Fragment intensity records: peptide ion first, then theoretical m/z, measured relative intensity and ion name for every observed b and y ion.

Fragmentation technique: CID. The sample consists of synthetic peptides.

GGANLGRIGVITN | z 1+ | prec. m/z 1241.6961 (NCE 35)
413.214 14 b5
470.236 13 b6
503.282 6 y5
616.366 14 y6
626.337 149 b7
739.421 47 b8
772.468 24 y7
796.442 19 b9
829.489 29 y8
895.511 65 b10
942.573 67 y9
1008.595 110 b11
1056.616 37 y10
1109.643 446 b12
1127.653 999 y11
1184.675 17 y12

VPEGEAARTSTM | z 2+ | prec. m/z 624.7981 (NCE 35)
197.128 24 b2
251.106 32 y2
326.171 47 b3
338.138 8 y3
369.184 14 y7^2+
383.193 6 b4
405.709 6 b8^2+
439.186 12 y4
456.233 11 b9^2+
462.216 7 y9^2+
512.235 43 b5
550.273 71 b11^2+
575.264 999 y11^2+
583.272 50 b6
595.287 111 y5
654.309 12 b7
666.324 81 y6
737.361 123 y7
810.410 45 b8
866.404 30 y8
911.458 25 b9
923.425 143 y9
998.490 26 b10
1052.468 98 y10
1099.538 12 b11
1149.521 23 y11

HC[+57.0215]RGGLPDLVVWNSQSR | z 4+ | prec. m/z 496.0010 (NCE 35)
171.078 13 b4^3+
175.119 85 y1
190.085 7 b5^3+
239.124 16 y4^2+
256.113 6 b4^2+
260.131 30 b7^3+
262.151 76 y2
296.146 34 y5^2+
298.097 10 b2
298.473 10 b8^3+
336.168 30 b9^3+
341.166 35 b6^2+
369.191 115 b10^3+
389.186 208 y6^2+
390.210 101 y3
402.213 288 b11^3+
438.720 697 y7^2+
447.206 107 b8^2+
454.198 129 b3
464.240 533 b12^3+
477.242 985 y4
488.254 267 y8^2+
502.254 23 b13^3+
503.748 161 b9^2+
531.265 135 b14^3+
553.282 972 b10^2+
561.969 76 y15^3+
573.951 183 b15^3+
591.284 259 y5
602.816 999 b11^2+
602.962 999 b16^3+
615.313 71 y16^3+
650.836 138 y11^2+
681.325 74 b6
695.856 172 b12^2+
707.378 30 y12^2+
752.878 81 b13^2+
764.399 169 y14^2+
777.364 171 y6
778.378 93 b7
796.394 32 b14^2+
860.423 13 b15^2+
876.432 37 y7
893.405 17 b8

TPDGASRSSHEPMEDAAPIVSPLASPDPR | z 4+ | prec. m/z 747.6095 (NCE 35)
272.172 393 y2
286.145 10 y5^2+
314.135 13 b3
332.821 14 b10^3+
343.167 34 b7^2+
371.156 20 b4
375.836 4 b11^3+
378.206 7 y7^2+
386.683 16 b8^2+
387.199 27 y3
408.186 9 b12^3+
426.732 205 y8^2+
430.199 20 b9^2+
442.193 27 b5
451.867 29 b13^3+
470.248 131 y9^2+
484.251 174 y4
498.728 33 b10^2+
519.783 52 y10^2+
529.225 32 b6
533.223 29 b15^3+
556.902 53 b16^3+
563.250 82 b11^2+
571.283 380 y5
576.325 38 y11^2+
580.581 56 b17^3+
611.776 6 b12^2+
612.932 234 b18^3+
624.851 223 y12^2+
642.321 348 y6
650.627 229 b19^3+
660.370 104 y13^2+
677.296 116 b13^2+
683.650 999 b20^3+
685.326 257 b7
710.349 132 y20^3+
712.660 554 b21^3+
739.360 584 y21^3+
741.818 10 b14^2+
753.402 14 y15^2+
755.405 51 y7
768.371 39 y22^3+
772.358 61 b8
799.331 104 b15^2+
806.385 821 b24^3+
817.923 101 y16^2+
820.404 113 y23^3+
834.850 146 b16^2+
835.396 659 b25^3+
849.415 26 y24^3+
852.457 536 y8
859.390 84 b9
867.747 66 b26^3+
870.368 646 b17^2+
892.101 74 y26^3+
906.089 435 b27^3+
918.894 60 b18^2+
930.443 47 y27^3+
938.440 71 b28^3+
939.489 163 y9
962.794 85 y28^3+
975.437 569 b19^2+
996.449 74 b10
996.491 74 y19^2+
1024.971 708 b20^2+
1038.558 79 y10
1108.536 7 y21^2+
1117.013 12 b22^2+
1125.492 21 b11
1151.642 25 y11
1152.052 25 y22^2+
1173.555 54 b23^2+
1209.074 50 b24^2+
1222.545 14 b12
1230.103 9 y23^2+
1248.695 28 y12
1273.619 4 y24^2+
1301.116 9 b26^2+
1319.732 16 y13
1337.648 22 y26^2+
1358.630 4 b27^2+
1443.688 2 y28^2+

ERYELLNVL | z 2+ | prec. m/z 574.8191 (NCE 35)
231.170 32 y2
286.151 6 b2
345.213 41 y3
346.174 5 b5^2+
402.716 1 b6^2+
449.214 6 b3
458.297 32 y4
459.738 77 b7^2+
509.272 999 b8^2+
510.298 19 y8^2+
578.257 1 b4
691.341 42 b5
700.424 2 y6
804.425 131 b6
863.487 6 y7
918.468 111 b7
1017.536 56 b8
1019.588 1 y8

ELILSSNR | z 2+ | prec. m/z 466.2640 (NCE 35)
175.119 147 y1
232.117 4 y4^2+
243.134 240 b2
288.659 25 y5^2+
289.162 110 y2
345.201 234 y6^2+
356.218 357 b3
376.194 646 y3
463.226 98 y4
469.302 2 b4
556.334 71 b5
576.310 999 y5
643.366 27 b6
689.394 334 y6
757.409 53 b7
802.478 39 y7

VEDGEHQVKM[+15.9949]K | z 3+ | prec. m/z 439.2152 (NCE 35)
147.113 1 y1
229.118 200 b2
261.159 1 y4^2+
294.148 12 y2
334.138 8 b6^2+
344.145 72 b3
393.718 65 y6^2+
398.167 7 b7^2+
401.167 14 b4
447.701 4 b8^2+
458.239 9 y7^2+
486.750 113 y8^2+
521.312 20 y4
530.209 12 b5
544.264 999 y9^2+
585.266 3 b10^2+
608.785 455 y10^2+
649.370 3 y5
667.268 4 b6
786.429 3 y6
795.327 2 b7
894.395 3 b8
1022.490 2 b9

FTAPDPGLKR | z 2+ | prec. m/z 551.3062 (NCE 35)
175.119 24 y1
249.123 29 b2
285.690 94 y5^2+
303.214 43 y2
320.160 45 b3
343.203 20 y6^2+
391.730 187 y7^2+
416.298 13 y3
417.213 7 b4
427.248 252 y8^2+
464.250 8 b9^2+
473.319 18 y4
477.772 52 y9^2+
532.240 424 b5
570.372 999 y5
629.293 4 b6
685.399 26 y6
686.314 9 b7
782.452 257 y7
799.398 12 b8
853.489 75 y8
927.493 16 b9
954.537 5 y9

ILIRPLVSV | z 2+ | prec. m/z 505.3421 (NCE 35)
205.118 429 y2
227.175 215 b2
304.187 48 y3
340.259 23 b3
353.752 2 b6^2+
392.258 12 y7^2+
403.287 88 b7^2+
417.271 2 y4
446.803 722 b8^2+
448.800 3 y8^2+
496.361 337 b4
514.324 116 y5
593.413 2 b5
670.425 106 y6
706.497 102 b6
783.509 618 y7
805.566 999 b7
892.598 140 b8
896.593 26 y8

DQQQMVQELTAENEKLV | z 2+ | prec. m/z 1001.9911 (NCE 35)
359.265 70 y3
372.151 97 b3
452.243 28 y8^2+
488.308 69 y4
500.210 119 b4
573.306 62 y10^2+
602.351 283 y5
631.250 162 b5
637.335 33 y11^2+
730.319 302 b6
731.393 397 y6
752.390 51 y13^2+
802.430 497 y7
816.419 59 y14^2+
858.377 212 b7
880.448 180 y15^2+
886.910 718 b15^2+
903.478 999 y8
943.452 890 b16^2+
944.478 211 y16^2+
987.420 179 b8
1016.562 166 y9
1100.504 428 b9
1145.605 256 y10
1201.552 389 b10
1272.589 157 b11
1273.663 515 y11
1372.732 219 y12
1401.631 280 b12
1503.772 128 y13
1515.674 65 b13
1631.831 71 y14
1644.717 118 b14
1759.890 9 y15
1772.812 15 b15

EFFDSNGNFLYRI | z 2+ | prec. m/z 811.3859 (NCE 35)
277.118 96 b2
288.203 427 y2
413.235 63 y6^2+
424.187 102 b3
451.266 675 y3
539.214 161 b4
542.283 74 y9^2+
564.350 805 y4
599.796 139 y10^2+
626.246 168 b5
673.330 545 y11^2+
711.419 487 y5
740.289 354 b6
745.839 999 b12^2+
797.310 274 b7
825.462 120 y6
882.483 541 y7
911.353 127 b8
996.526 475 y8
1058.421 176 b9
1083.558 307 y9
1171.505 196 b10
1198.585 308 y10
1334.569 182 b11
1345.654 125 y11
1490.670 15 b12
1492.722 14 y12

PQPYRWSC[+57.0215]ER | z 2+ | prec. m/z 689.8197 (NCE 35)
226.119 317 b2
304.162 52 y2
323.171 21 b3
369.155 4 y5^2+
447.206 72 y6^2+
458.227 25 b7^2+
464.192 56 y3
486.235 16 b4
538.243 34 b8^2+
551.224 165 y4
577.264 999 y8^2+
602.764 120 b9^2+
641.293 202 y9^2+
642.336 304 b5
737.304 455 y5
828.415 35 b6
893.405 33 y6
915.447 29 b7
1056.468 3 y7
1075.478 28 b8
1153.521 212 y8
1204.520 743 b9
1281.579 3 y9

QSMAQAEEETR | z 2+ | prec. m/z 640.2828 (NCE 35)
216.098 72 b2
276.167 211 y2
332.151 13 y5^2+
347.138 68 b3
405.209 174 y3
418.175 92 b4
431.699 41 y7^2+
467.217 117 y8^2+
532.737 172 y9^2+
534.252 462 y4
546.234 74 b5
576.253 72 y10^2+
617.271 171 b6
663.294 517 y5
734.332 999 y6
746.314 44 b7
862.390 390 y7
875.356 33 b8
933.427 226 y8
1004.399 68 b9
1064.468 245 y9
1105.447 42 b10
1151.500 49 y10

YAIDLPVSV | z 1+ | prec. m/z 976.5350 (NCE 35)
304.187 7 y3
348.192 23 b3
401.239 999 y4
463.219 350 b4
514.324 104 y5
576.303 308 b5
629.350 67 y6
673.356 58 b6
742.435 70 y7
772.424 317 b7
813.472 36 y8
859.456 487 b8